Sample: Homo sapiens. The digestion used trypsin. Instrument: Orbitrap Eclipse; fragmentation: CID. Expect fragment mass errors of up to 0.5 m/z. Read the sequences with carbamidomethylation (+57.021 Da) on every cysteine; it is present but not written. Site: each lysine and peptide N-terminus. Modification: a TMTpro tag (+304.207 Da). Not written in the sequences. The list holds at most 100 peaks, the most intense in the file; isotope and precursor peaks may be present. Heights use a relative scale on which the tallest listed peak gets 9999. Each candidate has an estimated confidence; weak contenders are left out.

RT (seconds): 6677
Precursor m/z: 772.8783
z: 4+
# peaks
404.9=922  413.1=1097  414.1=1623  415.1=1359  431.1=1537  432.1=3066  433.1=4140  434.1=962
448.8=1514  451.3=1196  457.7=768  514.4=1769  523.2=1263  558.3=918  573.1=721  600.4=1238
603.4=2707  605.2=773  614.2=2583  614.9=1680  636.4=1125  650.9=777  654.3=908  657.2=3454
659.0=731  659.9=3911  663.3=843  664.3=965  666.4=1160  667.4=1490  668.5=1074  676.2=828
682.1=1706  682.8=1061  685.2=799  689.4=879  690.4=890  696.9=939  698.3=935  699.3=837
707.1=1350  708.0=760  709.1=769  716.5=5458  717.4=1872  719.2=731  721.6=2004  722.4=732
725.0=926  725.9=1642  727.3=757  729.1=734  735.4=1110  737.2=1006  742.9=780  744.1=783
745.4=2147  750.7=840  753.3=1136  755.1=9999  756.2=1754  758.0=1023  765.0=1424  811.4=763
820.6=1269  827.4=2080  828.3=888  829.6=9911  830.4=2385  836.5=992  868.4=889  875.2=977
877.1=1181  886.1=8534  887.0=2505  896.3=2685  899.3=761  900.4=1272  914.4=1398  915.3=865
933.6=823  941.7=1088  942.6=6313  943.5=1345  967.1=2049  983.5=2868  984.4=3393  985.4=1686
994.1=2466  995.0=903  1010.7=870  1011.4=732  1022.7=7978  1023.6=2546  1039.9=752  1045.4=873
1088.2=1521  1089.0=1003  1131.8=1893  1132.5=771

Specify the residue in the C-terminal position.
R, that is, arginine.

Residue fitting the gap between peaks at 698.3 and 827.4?
The residue matching the gap of 129.1 is glutamate (E), residue mass 129.0.

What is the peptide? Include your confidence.
EYTESMCLLESELEAQLGEFHLR
ID confidence: 99%
Close rivals: none close

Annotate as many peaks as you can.
657.2 (y11²⁺) | 721.6 (y12²⁺) | 765.0 (y13²⁺) | 829.6 (y14²⁺) | 886.1 (y15²⁺) | 942.6 (y16²⁺) | 1022.7 (y17²⁺) | 1088.2 (y18²⁺) | 1131.8 (y19²⁺) | 755.1 (y19³⁺) | 698.3 (b3) | 827.4 (b4) | 914.4 (b5) | 659.9 (b8²⁺) | 716.5 (b9²⁺) | 1045.4 (b6 or b15²⁺) | 828.3 (b4 iso1) | 915.3 (b5 iso1)